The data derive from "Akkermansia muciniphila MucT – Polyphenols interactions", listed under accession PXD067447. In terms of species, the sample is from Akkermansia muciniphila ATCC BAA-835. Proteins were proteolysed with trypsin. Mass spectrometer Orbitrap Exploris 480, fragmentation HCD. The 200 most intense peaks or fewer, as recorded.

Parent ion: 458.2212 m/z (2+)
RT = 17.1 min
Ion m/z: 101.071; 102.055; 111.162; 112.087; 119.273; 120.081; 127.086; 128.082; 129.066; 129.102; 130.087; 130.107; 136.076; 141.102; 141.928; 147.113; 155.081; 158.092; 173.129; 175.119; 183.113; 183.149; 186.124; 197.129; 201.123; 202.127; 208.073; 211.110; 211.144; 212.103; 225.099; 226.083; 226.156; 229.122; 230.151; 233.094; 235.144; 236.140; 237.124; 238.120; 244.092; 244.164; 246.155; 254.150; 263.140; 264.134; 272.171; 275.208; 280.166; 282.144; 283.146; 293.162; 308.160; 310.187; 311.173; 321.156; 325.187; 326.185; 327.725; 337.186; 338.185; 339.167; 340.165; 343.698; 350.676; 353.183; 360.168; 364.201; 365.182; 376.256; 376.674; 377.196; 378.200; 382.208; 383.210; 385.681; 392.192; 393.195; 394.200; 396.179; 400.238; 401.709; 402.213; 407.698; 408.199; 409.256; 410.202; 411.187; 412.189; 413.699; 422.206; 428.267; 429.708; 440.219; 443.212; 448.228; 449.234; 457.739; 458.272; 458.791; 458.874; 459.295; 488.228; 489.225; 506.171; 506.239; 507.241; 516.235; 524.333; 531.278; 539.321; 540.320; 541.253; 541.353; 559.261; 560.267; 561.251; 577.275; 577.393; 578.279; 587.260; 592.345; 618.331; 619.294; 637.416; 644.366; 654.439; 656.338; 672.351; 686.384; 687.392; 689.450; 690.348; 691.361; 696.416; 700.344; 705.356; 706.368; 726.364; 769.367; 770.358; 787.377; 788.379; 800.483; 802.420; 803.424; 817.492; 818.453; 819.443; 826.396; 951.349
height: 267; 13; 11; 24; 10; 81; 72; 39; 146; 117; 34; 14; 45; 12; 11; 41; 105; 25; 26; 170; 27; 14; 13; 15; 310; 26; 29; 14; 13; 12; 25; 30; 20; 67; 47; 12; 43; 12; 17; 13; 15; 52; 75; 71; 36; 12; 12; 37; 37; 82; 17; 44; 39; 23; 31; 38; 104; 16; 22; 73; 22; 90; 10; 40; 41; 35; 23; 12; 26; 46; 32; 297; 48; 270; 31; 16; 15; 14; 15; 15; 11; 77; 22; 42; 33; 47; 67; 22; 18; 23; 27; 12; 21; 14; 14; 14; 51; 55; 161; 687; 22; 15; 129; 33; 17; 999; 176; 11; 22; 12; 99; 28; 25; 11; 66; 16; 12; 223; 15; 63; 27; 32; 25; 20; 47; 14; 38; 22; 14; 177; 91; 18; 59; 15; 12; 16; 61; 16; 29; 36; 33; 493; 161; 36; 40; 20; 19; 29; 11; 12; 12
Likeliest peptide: GAN(-nh3)LAEMAR (75%)
Fragment matches: y4 506.24, y7 787.38, y3 377.20, a5 382.21, a2 101.07, y5 577.28, y4 iso1 507.24, y1 175.12, y7 iso1 788.38, b2 129.07, y4-H2O 488.23, b4 339.17, internal AN(-nh3)L 282.14, y2 246.16, b5 410.20, y5-H2O 559.26, y5 iso1 578.28, y3 iso1 378.20, b4-H2O 321.16, y7-H2O 769.37, internal AN(-nh3)LA 353.18, a5 iso1 383.21, a4 311.17, b3 226.08, b3-H2O 208.07, y1-NH3 158.09, imm. R-NH3 112.09, y3-NH3 360.17, internal N(-nh3)LAE 411.19, y8^2 429.71, internal AN(-nh3)L iso1 283.15, y5-H2O iso1 560.27, y7-NH3^2 385.68, b5-H2O 392.19, y6-H2O 672.35, imm. E 102.06